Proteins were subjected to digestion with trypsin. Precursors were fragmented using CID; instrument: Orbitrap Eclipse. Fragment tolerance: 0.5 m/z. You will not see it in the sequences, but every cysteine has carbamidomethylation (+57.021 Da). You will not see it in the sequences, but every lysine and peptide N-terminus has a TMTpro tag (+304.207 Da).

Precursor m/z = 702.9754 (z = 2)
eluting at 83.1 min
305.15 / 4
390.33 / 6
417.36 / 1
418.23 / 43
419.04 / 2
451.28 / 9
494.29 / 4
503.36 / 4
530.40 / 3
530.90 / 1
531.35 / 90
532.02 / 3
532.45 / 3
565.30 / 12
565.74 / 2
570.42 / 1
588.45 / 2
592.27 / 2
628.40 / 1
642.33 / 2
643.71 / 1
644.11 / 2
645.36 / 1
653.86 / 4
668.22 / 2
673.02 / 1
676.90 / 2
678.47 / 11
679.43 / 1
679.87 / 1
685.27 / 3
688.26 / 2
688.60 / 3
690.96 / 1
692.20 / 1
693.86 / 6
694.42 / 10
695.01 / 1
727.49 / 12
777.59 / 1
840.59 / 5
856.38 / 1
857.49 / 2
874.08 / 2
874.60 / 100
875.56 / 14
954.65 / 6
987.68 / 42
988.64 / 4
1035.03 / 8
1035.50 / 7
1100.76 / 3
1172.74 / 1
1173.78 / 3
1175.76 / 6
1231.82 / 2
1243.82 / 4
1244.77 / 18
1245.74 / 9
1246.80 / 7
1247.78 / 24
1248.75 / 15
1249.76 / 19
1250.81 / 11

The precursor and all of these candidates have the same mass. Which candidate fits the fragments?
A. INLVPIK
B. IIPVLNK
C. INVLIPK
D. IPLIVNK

Result: B, IIPVLNK.

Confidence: confident
Assigned peaks:
y1	451.28
y2	565.30
y3	678.47
y5	874.60
y6	987.68
y6^2+	494.29
b1	418.23
b2	531.35
b4	727.49
b5	840.59
b6	954.65
y5-NH3	857.49
a1	390.33
a2	503.36
b1 M+1	419.04
y3 M+1	679.43
y5 M+1	875.56
y6 M+1	988.64